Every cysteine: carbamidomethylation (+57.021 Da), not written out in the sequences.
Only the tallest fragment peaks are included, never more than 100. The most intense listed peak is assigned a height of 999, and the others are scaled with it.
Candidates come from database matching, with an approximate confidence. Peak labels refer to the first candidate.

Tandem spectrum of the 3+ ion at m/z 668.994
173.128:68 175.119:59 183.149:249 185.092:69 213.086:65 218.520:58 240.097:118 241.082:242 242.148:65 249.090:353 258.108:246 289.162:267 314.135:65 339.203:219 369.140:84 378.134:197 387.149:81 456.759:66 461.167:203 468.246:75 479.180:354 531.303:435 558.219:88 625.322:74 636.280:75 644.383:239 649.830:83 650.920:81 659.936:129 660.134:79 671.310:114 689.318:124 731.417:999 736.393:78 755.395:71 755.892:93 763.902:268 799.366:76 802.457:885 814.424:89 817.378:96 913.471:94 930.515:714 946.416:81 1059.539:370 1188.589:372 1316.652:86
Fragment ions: 175.119: y1; 185.092: b2-64; 240.097: internal-QE-18; 242.148: internal-IQ; 249.090: b2; 258.108: internal-QE; 289.162: y2; 314.135: b3-64; 339.203: internal-PIQ; 369.140: internal-QEE-18; 378.134: b3; 387.149: internal-QEE; 456.759: y7-18^2; 461.167: b4-18; 468.246: internal-PIQE; 479.180: b4; 531.303: y3; 558.219: b5-18; 625.322: b6-64; 644.383: y4; 649.830: y10-18^2; 671.310: b6-18; 689.318: b6; 731.417: y5; 755.395: y12-17^2; 755.892: y12-17^2+i; 763.902: y12^2; 799.366: b7-18; 802.457: y6; 814.424: y13^2; 817.378: b7; 930.515: y7; 946.416: b8; 1059.539: y8; 1188.589: y9; 1316.652: y10
What it could be:
1. M(+15.99)TETPIQEEQASIK(+114.04)NR, confident
Theoretical neutral mass: 2003.9582 Da
From protein: Ran-binding protein 10 (Ranbp10, Q6VN19)
Order not fixed by the main ion series: M1-T2, P5-I6

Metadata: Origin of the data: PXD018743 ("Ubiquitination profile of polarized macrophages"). The sample was taken from Mus musculus. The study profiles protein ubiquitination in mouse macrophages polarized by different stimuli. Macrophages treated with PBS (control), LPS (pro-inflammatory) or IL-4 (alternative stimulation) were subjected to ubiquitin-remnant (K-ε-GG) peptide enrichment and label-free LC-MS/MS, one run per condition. Recorded for this sample: material: macrophages; treatment: vehicle (PBS); extract: K-ε-GG ubiquitin remnant peptide enrichment. Cleaved with trypsin. Precursors were fragmented using HCD; instrument: Q Exactive.